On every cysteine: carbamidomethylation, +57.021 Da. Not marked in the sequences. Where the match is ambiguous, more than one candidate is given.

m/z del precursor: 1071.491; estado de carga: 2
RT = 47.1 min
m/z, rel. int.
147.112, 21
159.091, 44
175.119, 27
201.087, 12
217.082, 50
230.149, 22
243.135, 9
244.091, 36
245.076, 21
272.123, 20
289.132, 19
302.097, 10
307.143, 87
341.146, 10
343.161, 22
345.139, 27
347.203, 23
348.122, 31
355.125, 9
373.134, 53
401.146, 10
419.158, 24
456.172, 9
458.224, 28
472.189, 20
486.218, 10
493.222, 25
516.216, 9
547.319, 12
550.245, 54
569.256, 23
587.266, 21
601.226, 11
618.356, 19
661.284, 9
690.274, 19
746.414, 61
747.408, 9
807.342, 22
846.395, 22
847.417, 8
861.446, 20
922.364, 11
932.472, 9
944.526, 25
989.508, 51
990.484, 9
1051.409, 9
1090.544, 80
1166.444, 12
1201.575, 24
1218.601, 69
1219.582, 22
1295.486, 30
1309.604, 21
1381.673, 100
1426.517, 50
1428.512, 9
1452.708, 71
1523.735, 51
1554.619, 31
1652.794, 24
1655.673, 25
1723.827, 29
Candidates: {"SEMAAEAAYQTGADQASITAR": "99%"}
Elemental formula: C87H140N26O35S
Calculated mass: 2140.9695 Da
Matched intensity: 54%
Source protein: Diablo IAP-binding mitochondrial protein (DIABLO, Q9NR28)
Position in protein: 164-184
Organism: Homo sapiens
Observed mass: 2140.967 Da
Peak annotations: y1 (175.12); internal-AE (201.09); b2 (217.08); internal-DQ (244.09); internal-AAE (272.12); internal-AAEA (343.16); internal-TGAD (345.14); y3 (347.20); b3 (348.12); b4-H2O (401.15); b4 (419.16); b5-H2O (472.19); y5 (547.32); b6-H2O (601.23); y6 (618.36); b7 (690.27); y7 (746.41); y8 (861.45); y9 (932.47); y10 (989.51); y11 (1090.54); y12-NH3 (1201.58); y12 (1218.60); y13 (1381.67); y14 (1452.71); y15 (1523.74); y16 (1652.79); y17 (1723.83)

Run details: The sample was sourced from Homo sapiens. The sample: clinical group: rheumatoid arthritis; material: CD14+ monocytes; treatment: tocilizumab; time: 4 months; method: LC-MS/MS Q Exactive. Precursor fragmentation: HCD.